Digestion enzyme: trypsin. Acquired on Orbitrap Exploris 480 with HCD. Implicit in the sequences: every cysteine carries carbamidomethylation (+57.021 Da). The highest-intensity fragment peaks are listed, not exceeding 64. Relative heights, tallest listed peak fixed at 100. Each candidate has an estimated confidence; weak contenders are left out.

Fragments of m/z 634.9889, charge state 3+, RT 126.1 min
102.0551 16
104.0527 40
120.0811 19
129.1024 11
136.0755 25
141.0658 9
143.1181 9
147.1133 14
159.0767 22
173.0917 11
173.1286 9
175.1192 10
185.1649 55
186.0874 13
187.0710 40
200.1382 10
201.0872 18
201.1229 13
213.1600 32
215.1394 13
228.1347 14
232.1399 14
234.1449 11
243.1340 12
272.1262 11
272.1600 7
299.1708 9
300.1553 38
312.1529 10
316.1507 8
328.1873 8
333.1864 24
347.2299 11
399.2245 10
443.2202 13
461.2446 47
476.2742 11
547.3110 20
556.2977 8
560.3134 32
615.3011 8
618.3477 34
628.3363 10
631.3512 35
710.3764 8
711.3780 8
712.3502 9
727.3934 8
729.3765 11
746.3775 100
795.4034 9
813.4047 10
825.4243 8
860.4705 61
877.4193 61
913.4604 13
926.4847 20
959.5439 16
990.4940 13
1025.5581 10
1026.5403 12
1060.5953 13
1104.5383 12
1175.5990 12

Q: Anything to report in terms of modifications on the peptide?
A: Negative.

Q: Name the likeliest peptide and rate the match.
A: GELVDTLANLMDAVQTGR - 99%

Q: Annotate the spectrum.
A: Imm-E at 102.0551, Imm-M at 104.0527, a(2) at 159.0767, y(1) at 175.1192, int. AN at 186.0874, b(2) at 187.0710, int. NL-CO at 200.1382, int. TL at 215.1394, int. NL at 228.1347, y(2) at 232.1399, int. EL at 243.1340, a(3) at 272.1600, int. LAN at 299.1708, b(3) at 300.1553, int. VDT at 316.1507, y(3) at 333.1864, b(4) at 399.2245, y(4) at 461.2446, y(5) at 560.3134, b(6) at 615.3011, y(6) at 631.3512, b(7)-H2O at 710.3764, y(7) at 746.3775, y(8) at 877.4193, b(9) at 913.4604, y(9) at 990.4940, b(10) at 1026.5403, y(10) at 1104.5383
Apparently also in the isolation window: IVDDLSSLTVLEAAELSK (3+, m/z 635.01): y(1) at 147.1133, b(2) at 213.1600, y(2) at 234.1449, b(3) at 328.1873, y(3) at 347.2299, y(4) at 476.2742, y(5) at 547.3110, b(5) at 556.2977, y(6) at 618.3477, y(8) at 860.4705, y(9) at 959.5439